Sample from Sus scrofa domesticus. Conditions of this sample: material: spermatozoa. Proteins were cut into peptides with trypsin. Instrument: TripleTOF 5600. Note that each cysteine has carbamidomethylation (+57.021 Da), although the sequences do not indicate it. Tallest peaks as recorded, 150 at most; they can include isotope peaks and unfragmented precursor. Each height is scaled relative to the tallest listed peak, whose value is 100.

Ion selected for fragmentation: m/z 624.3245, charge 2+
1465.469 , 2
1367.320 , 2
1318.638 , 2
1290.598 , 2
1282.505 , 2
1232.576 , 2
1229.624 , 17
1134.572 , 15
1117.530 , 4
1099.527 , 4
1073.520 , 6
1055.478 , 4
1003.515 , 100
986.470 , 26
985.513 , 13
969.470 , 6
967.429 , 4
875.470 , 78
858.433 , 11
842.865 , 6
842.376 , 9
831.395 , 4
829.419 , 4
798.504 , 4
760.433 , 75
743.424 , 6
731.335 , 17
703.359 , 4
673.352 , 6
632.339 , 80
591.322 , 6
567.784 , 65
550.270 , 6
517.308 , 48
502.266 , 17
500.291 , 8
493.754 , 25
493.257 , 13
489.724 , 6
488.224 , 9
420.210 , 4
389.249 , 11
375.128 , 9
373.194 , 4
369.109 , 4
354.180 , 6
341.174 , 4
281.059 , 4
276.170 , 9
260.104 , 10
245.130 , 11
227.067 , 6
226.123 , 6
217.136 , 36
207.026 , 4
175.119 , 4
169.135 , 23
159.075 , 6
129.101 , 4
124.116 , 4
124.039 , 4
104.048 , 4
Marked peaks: 175.119 [y1], 276.170 [y2], 389.249 [y3], 517.308 [y4], 632.339 [y5], 760.433 [y6], 875.470 [y7], 1003.515 [y8], 502.266 [y8(2+)], 1134.572 [y9], 567.784 [y9(2+)], 245.130 [b2], 373.194 [b3], 488.224 [b4], 731.335 [b6], 1073.520 [b9], 500.291 [y4-NH3], 858.433 [y7-NH3], 985.513 [y8-H2O], 493.257 [y8-H2O(2+)], 493.754 [y8-NH3(2+)], 1117.530 [y9-NH3], 842.376 [b7-NH3], 217.136 [a2]
Proposed peptide: LMQDKDQLTR
Posterior probability: 0.99
Modified residues: none
Elemental formula: C51H90N16O18S
Calculated monoisotopic mass: 1246.6340 Da
Error: +0.4 ppm
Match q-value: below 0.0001
Observed mass: 1246.634 Da
Order not shown by the fragments: none